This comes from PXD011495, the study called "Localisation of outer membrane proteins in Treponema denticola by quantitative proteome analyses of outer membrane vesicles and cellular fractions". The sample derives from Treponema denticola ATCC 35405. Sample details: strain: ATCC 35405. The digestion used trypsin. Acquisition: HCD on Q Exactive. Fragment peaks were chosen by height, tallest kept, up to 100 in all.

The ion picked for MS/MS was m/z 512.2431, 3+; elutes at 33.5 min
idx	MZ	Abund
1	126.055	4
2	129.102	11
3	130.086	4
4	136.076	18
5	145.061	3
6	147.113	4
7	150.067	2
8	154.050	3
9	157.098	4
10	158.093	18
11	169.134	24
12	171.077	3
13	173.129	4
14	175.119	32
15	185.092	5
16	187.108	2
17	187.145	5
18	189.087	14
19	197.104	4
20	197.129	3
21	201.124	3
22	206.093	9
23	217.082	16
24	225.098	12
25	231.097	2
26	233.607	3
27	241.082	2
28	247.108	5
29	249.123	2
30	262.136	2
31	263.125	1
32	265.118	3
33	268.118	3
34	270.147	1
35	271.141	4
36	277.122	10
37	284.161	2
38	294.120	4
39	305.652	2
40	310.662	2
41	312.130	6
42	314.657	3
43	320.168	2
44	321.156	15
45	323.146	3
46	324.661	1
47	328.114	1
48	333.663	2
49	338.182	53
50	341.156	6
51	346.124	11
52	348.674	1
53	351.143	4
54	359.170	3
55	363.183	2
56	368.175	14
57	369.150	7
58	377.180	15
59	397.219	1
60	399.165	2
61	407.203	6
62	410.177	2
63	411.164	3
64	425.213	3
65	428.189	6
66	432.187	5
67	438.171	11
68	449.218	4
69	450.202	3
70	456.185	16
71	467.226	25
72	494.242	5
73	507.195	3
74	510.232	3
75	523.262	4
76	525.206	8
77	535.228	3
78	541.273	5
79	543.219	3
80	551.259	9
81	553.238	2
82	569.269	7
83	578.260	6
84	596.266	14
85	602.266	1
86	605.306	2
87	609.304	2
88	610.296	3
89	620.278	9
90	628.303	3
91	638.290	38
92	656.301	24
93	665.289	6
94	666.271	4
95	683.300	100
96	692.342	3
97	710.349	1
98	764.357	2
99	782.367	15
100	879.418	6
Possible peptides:
1. GSSHSISPVSEEYR [near certain, 99%]
Modifications: none; Formula: C64H99N19O25; Monoisotopic mass: 1533.7059 Da; Precursor error: +1.0 ppm; Explained intensity: 78%; Cleavages seen: 11 of 13; Protein: Flagellar protein FliL (fliL, F7IU92); Residues: 62-75; Protein's organism: Treponema denticola; Observed mass: 1533.707 Da; Stretches of unproven order: G1-S2, S3-H4
Peak labels: 175.119 = y1 | 338.182 = y2 | 467.226 = y3 | 596.266 = y4 | 683.300 = y5 | 782.367 = y6 | 879.418 = y7 | 145.061 = b2 | 369.150 = b4 | 456.185 = b5 | 569.269 = b6 | 656.301 = b7 | 377.180 = b8(2+) | 158.093 = y1-17 | 321.156 = y2-17 | 449.218 = y3-18 | 450.202 = y3-17 | 578.260 = y4-18 | 665.289 = y5-18 | 666.271 = y5-17 | 764.357 = y6-18 | 351.143 = b4-18 | 438.171 = b5-18 | 551.259 = b6-18 | 638.290 = b7-18 | 368.175 = b8-18(2+) | 341.156 = a4 | 428.189 = a5 | 541.273 = a6 | 628.303 = a7 | 157.098 = int. SP-28 | 169.134 = int. PV-28 | 173.129 = int. SI-28 | 185.092 = int. SP | 187.108 = int. VS | 189.087 = int. SE-28 | 197.104 = int. SH-28 | 197.129 = int. PV | 201.124 = int. SI | 217.082 = int. SE | 225.098 = int. SH | 284.161 = int. SPV | 294.120 = int. SSH-18 | 312.130 = int. SSH | 328.114 = int. SEE-18 | 346.124 = int. SEE | 399.165 = int. SSHS | 425.213 = int. SHSI | 136.076 = Imm-Y